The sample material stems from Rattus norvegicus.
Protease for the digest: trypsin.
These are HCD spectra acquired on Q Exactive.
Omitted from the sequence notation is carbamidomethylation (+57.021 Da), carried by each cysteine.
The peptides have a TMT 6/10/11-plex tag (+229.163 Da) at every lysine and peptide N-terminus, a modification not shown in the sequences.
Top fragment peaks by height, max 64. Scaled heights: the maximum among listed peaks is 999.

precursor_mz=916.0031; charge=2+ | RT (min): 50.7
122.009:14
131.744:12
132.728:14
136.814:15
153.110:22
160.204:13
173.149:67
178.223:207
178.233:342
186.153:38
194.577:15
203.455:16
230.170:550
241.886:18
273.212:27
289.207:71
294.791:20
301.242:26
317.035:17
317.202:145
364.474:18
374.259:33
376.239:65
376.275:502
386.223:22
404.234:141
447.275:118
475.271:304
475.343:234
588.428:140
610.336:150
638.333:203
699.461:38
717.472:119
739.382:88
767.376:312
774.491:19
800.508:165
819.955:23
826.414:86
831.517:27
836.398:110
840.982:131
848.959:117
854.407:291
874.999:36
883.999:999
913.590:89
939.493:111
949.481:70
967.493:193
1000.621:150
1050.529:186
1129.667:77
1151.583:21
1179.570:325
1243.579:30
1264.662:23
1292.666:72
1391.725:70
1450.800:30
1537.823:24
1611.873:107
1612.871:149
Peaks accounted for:
m/z 230.170: cleaved tag
m/z 289.207: a(1)
m/z 317.202: b(1)
m/z 376.239: a(2)
m/z 376.275: y(1)
m/z 386.223: b(2)-H2O
m/z 404.234: b(2)
m/z 447.275: a(3)
m/z 475.271: b(3)
m/z 475.343: y(2)
m/z 588.428: y(3)
m/z 610.336: a(4)
m/z 638.333: b(4)
m/z 699.461: y(4)-H2O
m/z 717.472: y(4)
m/z 739.382: a(5)
m/z 767.376: b(5)
m/z 800.508: y(5)-CH4SO
m/z 826.414: a(6)
m/z 836.398: b(6)-H2O
m/z 854.407: b(6)
m/z 883.999: prec-CH4SO 2+
m/z 913.590: y(6)-CH4SO
m/z 939.493: a(7)
m/z 949.481: b(7)-H2O
m/z 967.493: b(7)
m/z 1000.621: y(7)-CH4SO
m/z 1050.529: b(8)-CH4SO
m/z 1129.667: y(8)-CH4SO
m/z 1179.570: b(9)-CH4SO
m/z 1243.579: b(9)
m/z 1391.725: b(11)-CH4SO
m/z 1450.800: y(11)-CH4SO
Proposed peptide: SSAYESLM[Oxidation]EIVK, probability 99%
Modifications: oxidation on M8; Precursor mass error: +3.6 ppm; Share of listed intensity explained: 79%; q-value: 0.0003; Taxon: Rattus norvegicus; Order taken from the database: none